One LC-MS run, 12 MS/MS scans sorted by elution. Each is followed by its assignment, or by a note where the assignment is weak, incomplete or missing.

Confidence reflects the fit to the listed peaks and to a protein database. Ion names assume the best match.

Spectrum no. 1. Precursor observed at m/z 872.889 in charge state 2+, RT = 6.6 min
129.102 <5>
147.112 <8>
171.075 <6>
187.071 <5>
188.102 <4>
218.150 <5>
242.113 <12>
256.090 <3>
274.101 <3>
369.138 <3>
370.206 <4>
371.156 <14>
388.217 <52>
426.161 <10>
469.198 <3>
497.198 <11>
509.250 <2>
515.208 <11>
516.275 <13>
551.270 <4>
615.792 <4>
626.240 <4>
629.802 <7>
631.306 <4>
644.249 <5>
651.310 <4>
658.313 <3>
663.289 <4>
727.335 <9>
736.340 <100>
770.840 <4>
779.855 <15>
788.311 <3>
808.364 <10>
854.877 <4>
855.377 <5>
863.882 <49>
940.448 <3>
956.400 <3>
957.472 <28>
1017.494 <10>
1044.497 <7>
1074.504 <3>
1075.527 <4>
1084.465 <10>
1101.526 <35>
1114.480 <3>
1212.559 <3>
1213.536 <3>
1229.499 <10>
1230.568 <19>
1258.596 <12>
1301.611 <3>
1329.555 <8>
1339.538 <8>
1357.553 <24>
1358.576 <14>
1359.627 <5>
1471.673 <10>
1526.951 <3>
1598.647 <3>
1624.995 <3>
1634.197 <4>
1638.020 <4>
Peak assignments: 147.112 y1; 218.150 y2; 388.217 y4; 516.275 y6; 631.306 y7; 957.472 y10; 1044.497 y11; 1101.526 y12; 551.270 y12++; 1230.568 y13; 615.792 y13++; 1301.611 y14; 651.310 y14++; 1471.673 y16; 736.340 y16++; 779.855 y17++; 808.364 y18++; 187.071 b2; 274.101 b3; 515.208 b6; 644.249 b7; 788.311 b9; 1114.480 b12; 1229.499 b13; 1357.553 b15; 1598.647 b18; 129.102 y1-H2O; 370.206 y4-H2O; 940.448 y10-NH3; 1212.559 y13-H2O; 1213.536 y13-NH3; 727.335 y16-H2O++; 770.840 y17-H2O++; 256.090 b3-H2O; 369.138 b4-H2O; 426.161 b5-H2O; 497.198 b6-H2O; 626.240 b7-H2O; 1339.538 b15-H2O; 1329.555 a15; 863.882 precursor-H2O++; 171.075 internal P[+15.9949]G; 242.113 internal P[+15.9949]GA; 371.156 internal P[+15.9949]GAE
Putative IDs:
1. EGSP[+15.9949]GAEGSP[+15.9949]GRDGAP[+15.9949]GAK | likely

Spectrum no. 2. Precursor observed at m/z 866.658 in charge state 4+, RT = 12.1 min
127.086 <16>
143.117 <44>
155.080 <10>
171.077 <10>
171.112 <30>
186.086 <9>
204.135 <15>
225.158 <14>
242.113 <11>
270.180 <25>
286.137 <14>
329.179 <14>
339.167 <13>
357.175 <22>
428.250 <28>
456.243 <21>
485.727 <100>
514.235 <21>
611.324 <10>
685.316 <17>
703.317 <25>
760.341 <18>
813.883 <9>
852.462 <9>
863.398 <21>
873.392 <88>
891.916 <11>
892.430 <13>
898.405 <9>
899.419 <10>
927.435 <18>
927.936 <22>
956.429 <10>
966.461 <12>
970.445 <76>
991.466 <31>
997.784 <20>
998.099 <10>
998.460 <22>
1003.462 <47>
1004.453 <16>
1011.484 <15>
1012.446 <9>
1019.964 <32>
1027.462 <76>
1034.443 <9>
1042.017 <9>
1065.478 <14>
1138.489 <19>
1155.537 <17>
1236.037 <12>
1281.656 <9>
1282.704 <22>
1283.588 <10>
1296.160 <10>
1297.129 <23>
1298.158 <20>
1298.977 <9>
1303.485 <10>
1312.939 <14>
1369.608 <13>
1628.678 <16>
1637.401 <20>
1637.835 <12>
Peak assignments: 204.135 y2; 703.317 y7; 760.341 y8; 873.392 y9; 970.445 y10; 485.727 y10++; 1027.462 y11; 514.235 y11++; 1155.537 y12; 1283.588 y14; 1003.462 y33+++; 1065.478 y35+++; 171.112 b2; 270.180 b3; 456.243 b5; 685.316 y7-H2O; 1138.489 y12-NH3; 143.117 a2; 428.250 a5; 127.086 internal GP-CO; 155.080 internal GP; 171.077 internal P[+15.9949]G; 186.086 internal QG; 242.113 internal GPS; 286.137 internal VGE; 339.167 internal P[+15.9949]GPA; 357.175 internal P[+15.9949]GSV
Putative IDs:
1. GLVGEP[+15.9949]GPAGSKGESGNKGEP[+15.9949]GSVGAQGPP[+15.9949]GPSGEEGK | unlikely

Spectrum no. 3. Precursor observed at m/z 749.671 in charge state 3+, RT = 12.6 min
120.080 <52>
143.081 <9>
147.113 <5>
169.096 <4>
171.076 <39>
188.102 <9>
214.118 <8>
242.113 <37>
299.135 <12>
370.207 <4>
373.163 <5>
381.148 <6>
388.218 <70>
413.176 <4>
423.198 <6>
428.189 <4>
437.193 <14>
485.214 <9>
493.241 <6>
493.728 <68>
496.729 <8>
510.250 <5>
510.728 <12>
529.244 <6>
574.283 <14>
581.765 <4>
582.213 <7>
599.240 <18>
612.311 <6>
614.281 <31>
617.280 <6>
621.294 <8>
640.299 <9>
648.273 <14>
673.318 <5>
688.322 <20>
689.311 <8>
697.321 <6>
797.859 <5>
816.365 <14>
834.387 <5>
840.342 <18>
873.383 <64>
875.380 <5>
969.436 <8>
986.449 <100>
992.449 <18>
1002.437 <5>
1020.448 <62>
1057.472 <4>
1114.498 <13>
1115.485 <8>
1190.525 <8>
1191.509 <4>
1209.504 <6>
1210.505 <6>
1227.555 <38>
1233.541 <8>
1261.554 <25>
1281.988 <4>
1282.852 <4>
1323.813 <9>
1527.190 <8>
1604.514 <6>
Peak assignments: 147.113 y1; 388.218 y4; 574.283 y6; 688.322 y7; 986.449 y10; 493.728 y10++; 1057.472 y11; 529.244 y11++; 1114.498 y12; 1227.555 y13; 614.281 y13++; 381.148 b4; 648.273 b7; 373.163 b8++; 816.365 b9; 873.383 b10; 437.193 b10++; 1020.448 b11; 510.728 b11++; 1190.525 b13; 1261.554 b14; 370.207 y4-H2O; 969.436 y10-NH3; 485.214 y10-NH3++; 428.189 b10-H2O++; 1002.437 b11-H2O; 1115.485 b12-H2O; 992.449 a11; 143.081 internal P[+15.9949]G-CO; 169.096 internal PA; 171.076 internal P[+15.9949]G; 242.113 internal P[+15.9949]GA; 299.135 internal P[+15.9949]GQ; 413.176 internal P[+15.9949]GQN; 493.241 internal PP[+15.9949]GPAG; 599.240 internal P[+15.9949]GQNGE; 120.080 immonium F
Putative IDs:
1. GEHGPP[+15.9949]GPAGFP[+15.9949]GAP[+15.9949]GQNGEP[+15.9949]GAK | likely

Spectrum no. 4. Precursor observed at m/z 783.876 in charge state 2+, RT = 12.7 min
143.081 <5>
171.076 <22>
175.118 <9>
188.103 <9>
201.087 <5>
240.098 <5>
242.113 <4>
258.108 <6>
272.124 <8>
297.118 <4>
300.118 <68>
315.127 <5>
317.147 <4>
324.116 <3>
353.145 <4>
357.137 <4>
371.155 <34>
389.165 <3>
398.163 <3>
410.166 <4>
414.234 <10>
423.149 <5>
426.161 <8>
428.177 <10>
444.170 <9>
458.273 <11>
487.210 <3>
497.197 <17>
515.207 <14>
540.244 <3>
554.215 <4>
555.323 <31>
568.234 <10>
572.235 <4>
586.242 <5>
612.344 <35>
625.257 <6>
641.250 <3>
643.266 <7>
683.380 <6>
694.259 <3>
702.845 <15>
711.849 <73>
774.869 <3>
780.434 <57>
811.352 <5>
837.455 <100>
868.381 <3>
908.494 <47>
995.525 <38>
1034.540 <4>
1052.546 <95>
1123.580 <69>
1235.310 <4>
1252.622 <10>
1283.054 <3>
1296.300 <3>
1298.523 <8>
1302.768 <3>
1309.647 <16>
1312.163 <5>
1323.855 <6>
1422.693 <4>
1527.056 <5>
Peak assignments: 175.118 y1; 458.273 y4; 555.323 y5; 612.344 y6; 683.380 y7; 780.434 y8; 837.455 y9; 908.494 y10; 995.525 y11; 1052.546 y12; 1123.580 y13; 1252.622 y14; 1309.647 y15; 1422.693 y16; 711.849 y16++; 258.108 b3; 315.127 b4; 444.170 b5; 515.207 b6; 572.235 b7; 1034.540 y12-H2O; 702.845 y16-H2O++; 240.098 b3-H2O; 297.118 b4-H2O; 426.161 b5-H2O; 497.197 b6-H2O; 554.215 b7-H2O; 641.250 b8-H2O; 487.210 a6; 774.869 precursor-H2O++; 143.081 internal P[+15.9949]G-CO; 171.076 internal P[+15.9949]G; 201.087 internal SP[+15.9949]; 300.118 internal P[+15.9949]GE; 371.155 internal P[+15.9949]GEA; 428.177 internal P[+15.9949]GEAG
Putative IDs:
1. GSP[+15.9949]GEAGSAGPAGPP[+15.9949]GLR | likely

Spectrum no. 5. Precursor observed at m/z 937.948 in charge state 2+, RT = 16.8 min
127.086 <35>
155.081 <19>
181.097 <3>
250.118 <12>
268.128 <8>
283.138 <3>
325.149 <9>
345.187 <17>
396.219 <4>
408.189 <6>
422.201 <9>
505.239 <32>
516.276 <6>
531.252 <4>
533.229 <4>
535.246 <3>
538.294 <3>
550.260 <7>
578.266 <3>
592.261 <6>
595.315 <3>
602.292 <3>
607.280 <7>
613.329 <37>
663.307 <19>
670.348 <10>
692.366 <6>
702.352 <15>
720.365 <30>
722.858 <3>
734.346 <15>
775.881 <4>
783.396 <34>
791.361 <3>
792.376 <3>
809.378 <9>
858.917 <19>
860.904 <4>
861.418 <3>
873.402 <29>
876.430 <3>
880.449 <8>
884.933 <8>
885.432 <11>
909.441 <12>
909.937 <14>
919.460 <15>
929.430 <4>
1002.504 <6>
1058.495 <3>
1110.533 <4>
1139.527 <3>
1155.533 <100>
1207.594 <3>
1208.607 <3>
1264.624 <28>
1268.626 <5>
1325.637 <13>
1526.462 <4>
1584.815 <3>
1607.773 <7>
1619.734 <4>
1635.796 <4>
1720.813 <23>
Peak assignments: 345.187 y3; 531.252 y5; 602.292 y6; 873.402 y9; 1058.495 y11; 1155.533 y12; 578.266 y12++; 1268.626 y13; 1325.637 y14; 775.881 y16++; 1607.773 y17; 1720.813 y18; 860.904 y18++; 909.441 y19++; 155.081 b2; 268.128 b3; 325.149 b4; 422.201 b5; 550.260 b6; 607.280 b7; 720.365 b8; 1002.504 b11; 250.118 b3-H2O; 533.229 b6-NH3; 702.352 b8-H2O; 127.086 a2; 692.366 a8; 929.430 precursor-NH3++; 283.138 internal GPQ; 909.937 y19++ M+1
Putative IDs:
1. GPP[+15.9949]GPQGLPGQP[+15.9949]GTAGEP[+15.9949]GR | likely

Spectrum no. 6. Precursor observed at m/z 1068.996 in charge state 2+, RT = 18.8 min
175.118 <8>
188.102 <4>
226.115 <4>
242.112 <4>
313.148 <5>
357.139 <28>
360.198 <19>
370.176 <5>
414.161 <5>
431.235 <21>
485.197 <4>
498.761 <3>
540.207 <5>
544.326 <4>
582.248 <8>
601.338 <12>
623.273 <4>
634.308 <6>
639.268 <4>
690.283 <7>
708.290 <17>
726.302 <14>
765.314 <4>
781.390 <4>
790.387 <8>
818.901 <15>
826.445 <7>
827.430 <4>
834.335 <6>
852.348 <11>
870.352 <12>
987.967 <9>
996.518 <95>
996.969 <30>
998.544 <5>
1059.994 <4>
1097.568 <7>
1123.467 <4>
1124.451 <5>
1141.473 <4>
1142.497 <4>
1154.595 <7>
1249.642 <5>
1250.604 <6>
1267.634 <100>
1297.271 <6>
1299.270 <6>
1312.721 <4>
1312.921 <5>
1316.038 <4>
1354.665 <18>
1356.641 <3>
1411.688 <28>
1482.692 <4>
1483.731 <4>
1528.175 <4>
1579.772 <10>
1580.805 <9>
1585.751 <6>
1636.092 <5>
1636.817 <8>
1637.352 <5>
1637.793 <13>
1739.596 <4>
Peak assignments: 175.118 y1; 360.198 y3; 431.235 y4; 601.338 y6; 826.445 y8; 996.518 y10; 1097.568 y11; 1154.595 y12; 1267.634 y13; 1354.665 y14; 1411.688 y15; 1579.772 y17; 790.387 y17++; 818.901 y18++; 996.969 y22++; 726.302 b9; 870.352 b11; 1141.473 b14; 1250.604 y13-NH3; 781.390 y17-H2O++; 987.967 y22-H2O++; 540.207 b7-H2O; 708.290 b9-H2O; 765.314 b10-H2O; 852.348 b11-H2O; 1123.467 b14-H2O; 1059.994 precursor-H2O++; 242.112 internal P[+15.9949]GA; 313.148 internal PAGS; 357.139 internal P[+15.9949]GAD; 414.161 internal P[+15.9949]GADG
Putative IDs:
1. GSP[+15.9949]GADGPAGSP[+15.9949]GTP[+15.9949]GPQGIAGQR | likely

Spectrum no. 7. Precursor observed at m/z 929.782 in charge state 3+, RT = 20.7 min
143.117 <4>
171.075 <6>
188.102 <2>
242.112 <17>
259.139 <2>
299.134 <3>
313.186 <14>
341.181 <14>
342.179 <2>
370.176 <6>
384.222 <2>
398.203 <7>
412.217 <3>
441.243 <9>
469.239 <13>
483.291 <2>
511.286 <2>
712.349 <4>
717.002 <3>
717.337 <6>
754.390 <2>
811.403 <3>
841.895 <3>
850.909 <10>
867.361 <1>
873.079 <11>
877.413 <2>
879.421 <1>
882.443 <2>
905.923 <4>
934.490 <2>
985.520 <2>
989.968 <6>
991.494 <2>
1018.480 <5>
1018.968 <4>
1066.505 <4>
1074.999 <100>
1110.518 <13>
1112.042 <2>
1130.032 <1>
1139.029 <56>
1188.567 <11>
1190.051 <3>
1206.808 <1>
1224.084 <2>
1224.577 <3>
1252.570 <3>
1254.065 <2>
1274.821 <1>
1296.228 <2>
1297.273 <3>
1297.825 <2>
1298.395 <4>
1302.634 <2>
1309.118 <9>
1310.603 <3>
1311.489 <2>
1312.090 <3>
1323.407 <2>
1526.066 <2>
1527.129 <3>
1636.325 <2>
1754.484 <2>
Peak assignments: 754.390 y8; 811.403 y9; 882.443 y10; 712.349 y16++; 841.895 y19++; 877.413 y20++; 905.923 y21++; 989.968 y23++; 1018.480 y24++; 1074.999 y25++; 1110.518 y26++; 1139.029 y27++; 1188.567 y28++; 1224.084 y29++; 1309.118 y31++; 873.079 y31+++; 341.181 b4; 412.217 b5; 511.286 b6; 1130.032 y27-H2O++; 143.117 a2; 313.186 a4; 384.222 a5; 483.291 a6; 171.075 internal P[+15.9949]G; 242.112 internal P[+15.9949]GA; 299.134 internal GAP[+15.9949]G; 398.203 internal P[+15.9949]GAVG; 469.239 internal P[+15.9949]GAVGA; 1224.577 y29++ M+1
Putative IDs:
1. GIP[+15.9949]GAVGAP[+15.9949]GPAGASGDRGEAGAAGP[+15.9949]SGPAGPR | unlikely
2. GIP[+15.9949]GAVGAP[+15.9949]GPAGASGDRGEAGAAGPSGP[+15.9949]AGPR | unlikely
3. GIP[+15.9949]GAVGAP[+15.9949]GPAGASGDRGEAGAAGPSGPAGP[+15.9949]R | unlikely
The site of the modification is ambiguous.

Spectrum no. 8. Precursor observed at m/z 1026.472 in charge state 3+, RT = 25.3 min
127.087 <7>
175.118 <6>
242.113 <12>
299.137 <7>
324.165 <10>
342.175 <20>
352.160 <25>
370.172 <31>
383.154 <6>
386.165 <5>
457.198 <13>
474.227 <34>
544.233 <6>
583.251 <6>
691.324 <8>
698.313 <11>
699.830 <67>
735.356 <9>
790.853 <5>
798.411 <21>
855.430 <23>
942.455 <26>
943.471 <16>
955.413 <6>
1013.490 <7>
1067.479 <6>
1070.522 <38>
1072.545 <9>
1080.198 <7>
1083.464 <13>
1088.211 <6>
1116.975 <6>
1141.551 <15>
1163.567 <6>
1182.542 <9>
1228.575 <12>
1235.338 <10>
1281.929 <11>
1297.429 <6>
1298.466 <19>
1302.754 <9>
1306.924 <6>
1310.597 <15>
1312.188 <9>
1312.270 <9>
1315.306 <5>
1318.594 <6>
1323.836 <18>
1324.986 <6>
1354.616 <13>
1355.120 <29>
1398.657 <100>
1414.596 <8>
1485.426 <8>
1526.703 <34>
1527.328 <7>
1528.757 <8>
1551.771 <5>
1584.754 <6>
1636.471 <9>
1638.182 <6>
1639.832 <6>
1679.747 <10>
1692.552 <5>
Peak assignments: 175.118 y1; 474.227 y4; 798.411 y8; 855.430 y9; 942.455 y10; 1013.490 y11; 1070.522 y12; 1141.551 y13; 1228.575 y14; 1398.657 y16; 699.830 y16++; 735.356 y17++; 1526.703 y18; 1354.616 y31++; 242.113 b3; 299.137 b4; 370.172 b5; 1067.479 b12; 1679.747 b20; 457.198 y4-NH3; 342.175 y7-H2O++; 691.324 y16-NH3++; 352.160 b5-H2O; 127.087 a2; 386.165 internal P[+15.9949]GSAG; 1355.120 y31++ M+1
Putative IDs:
1. GPSGAP[+15.9949]GP[+15.9949]DGNKGEAGAVGAP[+15.9949]GSAGASGPGGLP[+15.9949]GER | unlikely

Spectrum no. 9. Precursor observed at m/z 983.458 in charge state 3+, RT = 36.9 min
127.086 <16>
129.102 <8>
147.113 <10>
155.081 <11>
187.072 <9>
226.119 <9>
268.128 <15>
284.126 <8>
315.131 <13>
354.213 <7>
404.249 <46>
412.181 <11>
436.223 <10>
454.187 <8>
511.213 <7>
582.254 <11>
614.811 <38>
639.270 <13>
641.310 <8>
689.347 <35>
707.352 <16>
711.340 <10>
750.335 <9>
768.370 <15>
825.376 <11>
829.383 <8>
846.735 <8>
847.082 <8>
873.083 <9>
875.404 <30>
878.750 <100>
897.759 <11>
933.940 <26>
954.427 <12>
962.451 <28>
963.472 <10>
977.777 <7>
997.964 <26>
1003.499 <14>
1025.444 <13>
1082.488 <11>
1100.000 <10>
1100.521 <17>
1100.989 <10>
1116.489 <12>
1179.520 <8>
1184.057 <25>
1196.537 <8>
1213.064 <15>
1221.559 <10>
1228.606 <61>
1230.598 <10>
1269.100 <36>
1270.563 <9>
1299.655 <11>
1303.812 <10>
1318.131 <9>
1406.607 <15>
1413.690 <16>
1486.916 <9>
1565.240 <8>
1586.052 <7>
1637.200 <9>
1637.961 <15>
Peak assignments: 147.113 y1; 404.249 y4; 689.347 y7; 875.404 y9; 1003.499 y10; 1228.606 y13; 614.811 y13++; 1413.690 y15; 707.352 y15++; 933.940 y20++; 962.451 y21++; 997.964 y22++; 1100.000 y24++; 1184.057 y26++; 1269.100 y28++; 897.759 y30+++; 187.072 b2; 315.131 b4; 412.181 b5; 582.254 b7; 750.335 b9; 954.427 b11; 1082.488 b13; 1179.520 b14; 129.102 y1-H2O; 977.777 precursor-NH3+++; 127.086 internal GP-CO; 155.081 internal GP; 226.119 internal QP; 268.128 internal GPP[+15.9949]; 354.213 internal PGAK; 511.213 internal PP[+15.9949]GADG
Putative IDs:
1. GEAGPP[+15.9949]GPAGFAGPP[+15.9949]GADGQPGAKGEP[+15.9949]GDTGVK | likely

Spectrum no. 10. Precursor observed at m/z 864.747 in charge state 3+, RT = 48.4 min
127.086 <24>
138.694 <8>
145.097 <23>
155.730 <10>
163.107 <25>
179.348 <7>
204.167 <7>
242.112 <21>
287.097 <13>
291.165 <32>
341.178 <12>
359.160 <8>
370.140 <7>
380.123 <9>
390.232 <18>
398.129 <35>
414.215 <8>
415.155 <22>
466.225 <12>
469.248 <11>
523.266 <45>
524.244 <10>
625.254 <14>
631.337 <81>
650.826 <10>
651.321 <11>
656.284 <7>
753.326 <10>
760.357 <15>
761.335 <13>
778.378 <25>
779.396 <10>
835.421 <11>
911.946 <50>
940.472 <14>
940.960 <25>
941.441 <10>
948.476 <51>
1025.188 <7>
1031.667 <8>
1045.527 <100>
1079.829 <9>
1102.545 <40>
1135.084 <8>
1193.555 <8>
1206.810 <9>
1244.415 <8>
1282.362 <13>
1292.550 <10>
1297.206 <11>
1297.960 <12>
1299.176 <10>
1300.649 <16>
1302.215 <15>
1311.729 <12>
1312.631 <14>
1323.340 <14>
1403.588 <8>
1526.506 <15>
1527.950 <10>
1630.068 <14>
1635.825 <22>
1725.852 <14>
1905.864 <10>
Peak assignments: no ion series assigned
Putative IDs: none found

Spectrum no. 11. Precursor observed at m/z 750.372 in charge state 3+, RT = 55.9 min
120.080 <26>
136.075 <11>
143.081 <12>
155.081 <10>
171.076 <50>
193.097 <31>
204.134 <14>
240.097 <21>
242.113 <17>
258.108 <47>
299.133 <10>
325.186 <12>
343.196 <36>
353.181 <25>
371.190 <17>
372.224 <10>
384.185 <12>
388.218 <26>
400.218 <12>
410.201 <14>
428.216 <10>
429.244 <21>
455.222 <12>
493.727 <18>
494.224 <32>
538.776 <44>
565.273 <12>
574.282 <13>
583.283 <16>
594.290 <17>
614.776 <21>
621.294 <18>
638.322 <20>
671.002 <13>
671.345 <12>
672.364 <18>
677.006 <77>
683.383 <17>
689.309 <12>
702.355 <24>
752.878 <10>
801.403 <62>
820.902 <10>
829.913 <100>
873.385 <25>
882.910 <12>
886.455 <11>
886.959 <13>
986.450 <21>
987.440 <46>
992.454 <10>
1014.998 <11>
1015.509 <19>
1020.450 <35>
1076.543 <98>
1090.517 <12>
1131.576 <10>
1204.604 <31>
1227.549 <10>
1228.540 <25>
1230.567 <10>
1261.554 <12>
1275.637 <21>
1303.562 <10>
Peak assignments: 204.134 y2; 372.224 y4; 429.244 y5; 672.364 y8; 1076.543 y12; 538.776 y12++; 1204.604 y14; 1275.637 y15; 638.322 y15++; 702.355 y17++; 752.878 y18++; 801.403 y19++; 829.913 y20++; 886.455 y21++; 1014.998 y24++; 677.006 y24+++; 594.290 y14-NH3++; 820.902 y20-H2O++; 193.097 a2; 240.097 internal P[+15.9949]GS-H2O; 242.113 internal GAP[+15.9949]; 258.108 internal P[+15.9949]GS; 299.133 internal GAP[+15.9949]G; 325.186 internal VGPA; 371.190 internal P[+15.9949]GSI; 428.216 internal P[+15.9949]GSIG; 455.222 internal PTGAAG; 136.075 immonium Y; 886.959 y21++ M+1; 1015.509 y24++ M+1
Putative IDs:
1. GYP[+15.9949]GSIGPTGAAGAP[+15.9949]GPHGSVGPAGK | likely

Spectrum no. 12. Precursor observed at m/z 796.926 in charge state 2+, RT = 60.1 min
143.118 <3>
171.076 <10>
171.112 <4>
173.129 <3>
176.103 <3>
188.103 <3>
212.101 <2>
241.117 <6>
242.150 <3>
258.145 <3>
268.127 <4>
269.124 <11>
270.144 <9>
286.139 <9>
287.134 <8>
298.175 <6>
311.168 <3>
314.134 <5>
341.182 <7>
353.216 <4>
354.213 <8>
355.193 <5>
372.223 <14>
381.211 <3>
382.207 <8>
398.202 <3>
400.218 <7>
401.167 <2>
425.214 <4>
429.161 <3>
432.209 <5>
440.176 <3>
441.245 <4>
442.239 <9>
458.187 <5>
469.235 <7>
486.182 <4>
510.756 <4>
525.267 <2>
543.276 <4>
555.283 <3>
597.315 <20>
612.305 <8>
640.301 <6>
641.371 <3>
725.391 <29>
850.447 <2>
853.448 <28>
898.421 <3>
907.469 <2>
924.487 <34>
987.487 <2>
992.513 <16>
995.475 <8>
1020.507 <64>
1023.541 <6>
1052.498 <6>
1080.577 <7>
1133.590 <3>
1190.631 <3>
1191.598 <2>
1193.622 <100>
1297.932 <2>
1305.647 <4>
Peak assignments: 442.239 y4; 725.391 y7; 853.448 y9; 924.487 y10; 1080.577 y12; 1193.622 y13; 597.315 y13++; 287.134 b4; 400.218 b5; 425.214 y4-NH3; 212.101 b3-H2O; 269.124 b4-H2O; 382.207 b5-H2O; 1020.507 b13-H2O; 1133.590 b14-H2O; 372.223 a5; 143.118 internal GL-CO; 171.076 internal P[+15.9949]G; 171.112 internal GL; 268.127 internal P[+15.9949]GP; 270.144 internal P[+15.9949]GV; 341.182 internal GLP[+15.9949]G; 381.211 internal LP[+15.9949]GP; 398.202 internal P[+15.9949]GVAG; 469.235 internal P[+15.9949]GVAGA
Putative IDs:
1. GATGLP[+15.9949]GVAGAP[+15.9949]GLP[+15.9949]GPR | unlikely

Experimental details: Digestion protease: trypsin. Data acquired on LTQ Orbitrap Velos.